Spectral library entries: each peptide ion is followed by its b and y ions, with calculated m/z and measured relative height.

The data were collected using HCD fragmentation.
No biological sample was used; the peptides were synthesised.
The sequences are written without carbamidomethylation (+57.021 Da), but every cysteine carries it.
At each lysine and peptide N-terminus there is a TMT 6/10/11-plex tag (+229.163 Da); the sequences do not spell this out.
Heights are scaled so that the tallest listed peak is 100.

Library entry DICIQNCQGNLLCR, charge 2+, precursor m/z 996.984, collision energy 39
[
[175.119,26] = y1
[335.150,13] = y2
[345.197,100] = b1
[448.234,9] = y3
[458.281,31] = b2
[561.318,9] = y4
[618.312,66] = b3
[675.361,4] = y5
[731.396,26] = b4
[732.382,16] = y6
[859.455,26] = b5
[860.441,13] = y7
[973.497,13] = b6
[1020.471,8] = y8
[1133.528,4] = b7
[1134.514,13] = y9
[1262.573,11] = y10
[1375.657,7] = y11
[1535.688,7] = y12
[1648.772,5] = y13
]

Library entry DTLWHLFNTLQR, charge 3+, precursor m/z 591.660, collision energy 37
[
[175.119,17] = y1
[303.178,4] = y2
[345.197,7] = b1
[416.262,6] = y3
[441.737,52] = b5++
[446.245,25] = b2
[498.279,12] = b6++
[514.785,9] = y8++
[517.309,10] = y4
[559.329,81] = b3
[571.813,3] = b7++
[628.835,5] = b8++
[631.352,32] = y5
[679.359,2] = b9++
[745.408,86] = b4
[778.421,100] = y6
[882.467,8] = b5
[891.505,74] = y7
[1028.564,14] = y8
[1214.643,2] = y9
]

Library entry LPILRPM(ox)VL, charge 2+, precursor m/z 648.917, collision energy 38
[
[231.170,6] = y2
[343.254,100] = b1
[411.792,18] = b5++
[440.307,2] = b2
[460.318,1] = b6++
[475.258,7] = y4
[533.836,1] = b7++
[553.391,14] = b3
[583.370,2] = b8++
[631.360,1] = y5
[666.475,9] = b4
[744.444,2] = y6
[822.576,2] = b5
[857.528,2] = y7
[954.581,38] = y8
]

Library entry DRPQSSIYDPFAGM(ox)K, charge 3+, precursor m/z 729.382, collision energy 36
[
[345.197,3] = b1
[376.276,7] = y1
[448.249,6] = y6++
[450.740,7] = b6++
[501.298,2] = b2
[507.283,8] = b7++
[523.311,2] = y2
[580.333,7] = y3
[588.814,7] = b8++
[646.328,100] = b9++
[651.370,8] = y4
[694.854,10] = b10++
[768.388,6] = b11++
[798.438,3] = y5
[803.907,3] = b12++
[895.491,8] = y6
[900.474,2] = b6
[1013.558,3] = b7
[1176.621,2] = b8
[1291.648,18] = b9
]

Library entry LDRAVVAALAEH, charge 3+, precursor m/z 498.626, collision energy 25
[
[156.077,68] = y1
[285.119,6] = y2
[307.695,2] = b3++
[356.156,4] = y3
[442.282,1] = b6++
[458.281,2] = b2
[477.800,4] = b7++
[513.319,13] = b8++
[518.799,5] = y10++
[569.861,21] = b9++
[605.379,38] = b10++
[611.315,2] = y6
[669.901,100] = b11++
]

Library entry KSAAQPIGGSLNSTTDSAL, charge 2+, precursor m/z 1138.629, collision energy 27
[
[290.171,1] = y3
[506.246,2] = y5
[587.428,10] = b1
[607.293,4] = y6
[634.890,3] = b9++
[674.460,4] = b2
[678.406,10] = b10++
[694.325,3] = y7
[734.948,13] = b11++
[745.497,8] = b3
[791.969,28] = b12++
[808.368,6] = y8
[816.534,18] = b4
[835.486,22] = b13++
[886.009,24] = b14++
[921.452,2] = y9
[936.533,22] = b15++
[944.593,76] = b5
[994.047,100] = b16++
[1037.563,58] = b17++
[1041.646,2] = b6
[1065.506,2] = y11
[1073.081,68] = b18++
[1122.527,11] = y12
[1154.730,38] = b7
[1211.751,8] = b8
[1268.773,6] = b9
[1332.664,19] = y14
[1355.805,5] = b10
[1468.889,5] = b11
[1582.932,3] = b12
[1669.964,1] = b13
]

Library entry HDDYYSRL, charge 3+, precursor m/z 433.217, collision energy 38
[
[132.102,2] = y1
[184.118,62] = b1++
[241.632,50] = b2++
[288.203,5] = y2
[299.145,100] = b3++
[367.229,73] = b1
[375.235,73] = y3
[380.677,2] = b4++
[482.256,35] = b2
[538.298,84] = y4
[597.283,88] = b3
[701.362,25] = y5
[760.346,6] = b4
[816.389,6] = y6
[931.416,2] = y7
]

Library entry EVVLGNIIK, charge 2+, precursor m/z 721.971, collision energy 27
[
[359.213,40] = b1
[376.276,100] = y1
[458.281,53] = b2
[489.360,53] = y2
[557.350,63] = b3
[602.444,16] = y3
[670.434,61] = b4
[773.508,58] = y5
[841.498,28] = b6
[886.592,53] = y6
[954.582,23] = b7
[985.661,29] = y7
[1067.666,37] = b8
[1084.729,23] = y8
]

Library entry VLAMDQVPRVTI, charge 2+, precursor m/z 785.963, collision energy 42
[
[132.102,2] = y1
[233.150,8] = y2
[329.239,100] = b1
[332.218,1] = y3
[442.323,52] = b2
[464.267,2] = y8++
[513.360,52] = b3
[585.372,39] = y5
[620.358,11] = b9++
[644.400,22] = b4
[684.440,9] = y6
[720.416,2] = b11++
[759.427,67] = b5
[812.499,65] = y7
[887.486,40] = b6
[927.526,5] = y8
[986.554,13] = b7
[1058.566,8] = y9
[1129.603,21] = y10
[1242.688,19] = y11
]